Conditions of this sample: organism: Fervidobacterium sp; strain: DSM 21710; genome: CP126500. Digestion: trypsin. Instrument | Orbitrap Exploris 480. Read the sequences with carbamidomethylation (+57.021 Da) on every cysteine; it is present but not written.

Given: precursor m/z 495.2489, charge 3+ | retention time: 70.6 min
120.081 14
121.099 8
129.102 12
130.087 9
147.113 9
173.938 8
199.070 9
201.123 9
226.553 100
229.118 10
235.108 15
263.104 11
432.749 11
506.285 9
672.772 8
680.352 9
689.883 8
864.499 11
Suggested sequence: EDLDFALEKFEK (probable)
Molecular formula: C68H102N14O23 | Error: +0.4 ppm | Share of listed intensity explained: 31% | Bonds covered: 4 of 11 | Measured neutral mass: 1482.725 Da | Order not shown by the fragments: E1-D4, A6-L7, E8-E11
Labelled peaks:
immonium F: 120.081
y1-H2O: 129.102
y1-NH3: 130.087
y1: 147.113
y7++: 432.749
y8++: 506.285
y5: 680.352
y7: 864.499